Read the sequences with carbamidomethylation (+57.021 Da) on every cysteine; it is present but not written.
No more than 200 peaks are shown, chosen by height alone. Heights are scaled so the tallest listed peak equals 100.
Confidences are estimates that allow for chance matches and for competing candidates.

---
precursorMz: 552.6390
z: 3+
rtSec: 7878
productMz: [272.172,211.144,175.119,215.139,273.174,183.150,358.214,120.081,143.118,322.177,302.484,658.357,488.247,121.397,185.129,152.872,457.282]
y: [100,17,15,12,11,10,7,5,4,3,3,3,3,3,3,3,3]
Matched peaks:
175.119 → y1 +R
272.172 → y2 +P
488.247 → y4 +TD
658.357 → y6 +GI
322.177 → b3-H2O
215.139 → a2
183.150 → int LP-CO
185.129 → int AL
211.144 → int LP
358.214 → int PLF
457.282 → int PLFV
120.081 → imm F
273.174 → y2 13C
ID: ELPLFVALDGITDPR
Probability: 90%
PTMs: none; Calculated monoisotopic mass: 1654.8930 Da; Bond coverage: 4 of 14; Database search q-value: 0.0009; Stretches of unproven order: E1-D9, G10-I11, T12-D13

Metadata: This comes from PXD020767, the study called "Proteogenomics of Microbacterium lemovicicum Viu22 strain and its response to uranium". The analysed material came from Microbacterium sp. LEw-1055. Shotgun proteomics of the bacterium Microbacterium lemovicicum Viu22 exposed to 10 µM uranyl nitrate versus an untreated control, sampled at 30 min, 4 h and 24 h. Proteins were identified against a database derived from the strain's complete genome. Sample conditions: strain: Viu22. Proteins were cut into peptides with trypsin. Measured on Q Exactive HF.